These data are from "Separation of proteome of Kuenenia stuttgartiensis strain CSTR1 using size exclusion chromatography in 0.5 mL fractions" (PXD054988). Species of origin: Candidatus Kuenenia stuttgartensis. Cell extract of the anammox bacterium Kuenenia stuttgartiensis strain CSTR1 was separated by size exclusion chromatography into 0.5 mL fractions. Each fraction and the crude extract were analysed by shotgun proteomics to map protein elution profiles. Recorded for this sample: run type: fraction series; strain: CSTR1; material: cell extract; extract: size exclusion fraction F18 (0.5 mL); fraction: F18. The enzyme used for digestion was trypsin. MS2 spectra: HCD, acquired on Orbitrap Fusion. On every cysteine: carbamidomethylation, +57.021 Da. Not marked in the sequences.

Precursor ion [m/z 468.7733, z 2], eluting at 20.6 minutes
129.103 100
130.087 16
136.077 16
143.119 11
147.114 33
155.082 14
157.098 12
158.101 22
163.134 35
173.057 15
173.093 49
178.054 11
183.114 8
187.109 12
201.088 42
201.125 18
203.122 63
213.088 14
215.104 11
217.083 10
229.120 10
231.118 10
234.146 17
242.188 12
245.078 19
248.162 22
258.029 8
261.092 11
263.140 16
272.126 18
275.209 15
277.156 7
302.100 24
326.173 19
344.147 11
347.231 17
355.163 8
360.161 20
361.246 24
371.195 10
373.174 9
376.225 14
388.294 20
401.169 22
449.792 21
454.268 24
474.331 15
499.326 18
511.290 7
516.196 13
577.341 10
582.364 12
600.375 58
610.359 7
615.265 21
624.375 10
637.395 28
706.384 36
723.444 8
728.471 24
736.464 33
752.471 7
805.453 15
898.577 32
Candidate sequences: {"AEVYILTK": "very high"}
Molecular formula: C44H73N9O13
Matched intensity: 31%
Cleavages seen: 6 of 7
Neutral mass: 935.532 Da
Stretches of unproven order: A1-E2
Fragment ions: y1-H2O = 129.103, y1-NH3 = 130.087, imm(Y) = 136.077, y1 = 147.114, a2 = 173.093, b2 = 201.088, y2 = 248.162, y3 = 361.246, VYI internal = 376.225, y4 = 474.331, y5 = 637.395, y6 = 736.464